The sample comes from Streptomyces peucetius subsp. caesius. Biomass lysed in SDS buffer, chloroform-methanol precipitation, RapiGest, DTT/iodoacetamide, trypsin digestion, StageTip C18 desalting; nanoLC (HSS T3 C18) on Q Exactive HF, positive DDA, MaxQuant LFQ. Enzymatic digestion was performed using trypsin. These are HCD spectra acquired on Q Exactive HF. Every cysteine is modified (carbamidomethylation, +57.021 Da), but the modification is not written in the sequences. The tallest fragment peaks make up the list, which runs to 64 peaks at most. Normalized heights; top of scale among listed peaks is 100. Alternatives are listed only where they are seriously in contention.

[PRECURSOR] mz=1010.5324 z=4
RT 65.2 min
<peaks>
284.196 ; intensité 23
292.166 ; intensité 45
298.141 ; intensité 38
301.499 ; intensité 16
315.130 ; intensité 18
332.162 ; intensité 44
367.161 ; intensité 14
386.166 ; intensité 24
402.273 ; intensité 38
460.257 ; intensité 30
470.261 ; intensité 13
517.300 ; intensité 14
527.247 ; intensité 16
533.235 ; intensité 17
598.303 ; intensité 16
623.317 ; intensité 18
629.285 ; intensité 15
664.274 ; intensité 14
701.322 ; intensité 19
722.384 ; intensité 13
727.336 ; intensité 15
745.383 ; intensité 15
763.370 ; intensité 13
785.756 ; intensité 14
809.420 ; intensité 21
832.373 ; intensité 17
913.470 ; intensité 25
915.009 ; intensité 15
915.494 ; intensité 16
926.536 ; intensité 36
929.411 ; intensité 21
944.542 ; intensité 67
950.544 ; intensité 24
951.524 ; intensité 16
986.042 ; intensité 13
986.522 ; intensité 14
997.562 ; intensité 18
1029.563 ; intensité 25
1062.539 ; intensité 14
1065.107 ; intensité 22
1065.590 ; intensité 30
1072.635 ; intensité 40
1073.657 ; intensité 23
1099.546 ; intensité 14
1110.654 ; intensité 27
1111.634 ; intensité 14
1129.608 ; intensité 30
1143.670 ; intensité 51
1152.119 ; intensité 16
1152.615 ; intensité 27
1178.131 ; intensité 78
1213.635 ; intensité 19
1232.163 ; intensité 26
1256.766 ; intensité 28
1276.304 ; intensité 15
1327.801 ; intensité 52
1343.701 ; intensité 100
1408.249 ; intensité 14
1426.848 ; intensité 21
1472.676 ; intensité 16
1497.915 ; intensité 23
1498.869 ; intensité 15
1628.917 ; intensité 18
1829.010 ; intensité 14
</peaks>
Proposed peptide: IVAGEQFMSVYKPYAPEASAAAEMAVALAKGEKLDAIAK
How sure: 99%
PTMs: none
Calculated mass: 4038.0846 Da
Precursor error: +3.9 ppm
Cleavages seen: 23 of 38
Measured neutral mass: 4038.100 Da
Order taken from the database: I1-V2, G4-E5, Q6-F7, M8-V10, Y11-K12, P13-Y14, E17-A18, A22-E23, G31-L34, A36-K39
Labelled peaks:
<peaks>
284.196 ; intensité 23 "b3"
292.166 ; intensité 45 "int(YK)"
298.141 ; intensité 38 "int(APE)"
301.499 ; intensité 16 "unknown"
315.130 ; intensité 18 "int(GEQ)"
332.162 ; intensité 44 "int(PYA)"
367.161 ; intensité 14 "unknown"
386.166 ; intensité 24 "int(AGEQ)"
402.273 ; intensité 38 "y4"
460.257 ; intensité 30 "int(KPYA)"
470.261 ; intensité 13 "b5"
517.300 ; intensité 14 "y5"
527.247 ; intensité 16 "int(PEASAA)"
533.235 ; intensité 17 "unknown"
598.303 ; intensité 16 "unknown"
623.317 ; intensité 18 "unknown"
629.285 ; intensité 15 "unknown"
664.274 ; intensité 14 "unknown"
701.322 ; intensité 19 "unknown"
722.384 ; intensité 13 "unknown"
727.336 ; intensité 15 "unknown"
745.383 ; intensité 15 "b7"
763.370 ; intensité 13 "unknown"
785.756 ; intensité 14 "y24+++"
809.420 ; intensité 21 "unknown"
832.373 ; intensité 17 "unknown"
913.470 ; intensité 25 "unknown"
915.009 ; intensité 15 "y18++"
915.494 ; intensité 16 "unknown"
926.536 ; intensité 36 "y9-H2O"
929.411 ; intensité 21 "unknown"
944.542 ; intensité 67 "y9"
950.544 ; intensité 24 "y19++"
951.524 ; intensité 16 "unknown"
986.042 ; intensité 13 "y20++"
986.522 ; intensité 14 "unknown"
997.562 ; intensité 18 "unknown"
1029.563 ; intensité 25 "y21++"
1062.539 ; intensité 14 "b10"
1065.107 ; intensité 22 "unknown"
1065.590 ; intensité 30 "unknown"
1072.635 ; intensité 40 "y10"
1073.657 ; intensité 23 "unknown"
1099.546 ; intensité 14 "unknown"
1110.654 ; intensité 27 "unknown"
1111.634 ; intensité 14 "unknown"
1129.608 ; intensité 30 "y23++"
1143.670 ; intensité 51 "y11"
1152.119 ; intensité 16 "unknown"
1152.615 ; intensité 27 "unknown"
1178.131 ; intensité 78 "y24++"
1213.635 ; intensité 19 "y25++"
1232.163 ; intensité 26 "unknown"
1256.766 ; intensité 28 "y12"
1276.304 ; intensité 15 "y37+++"
1327.801 ; intensité 52 "y13"
1343.701 ; intensité 100 "y27++"
1408.249 ; intensité 14 "unknown"
1426.848 ; intensité 21 "y14"
1472.676 ; intensité 16 "unknown"
1497.915 ; intensité 23 "y15"
1498.869 ; intensité 15 "unknown"
1628.917 ; intensité 18 "y16"
1829.010 ; intensité 14 "y18"
</peaks>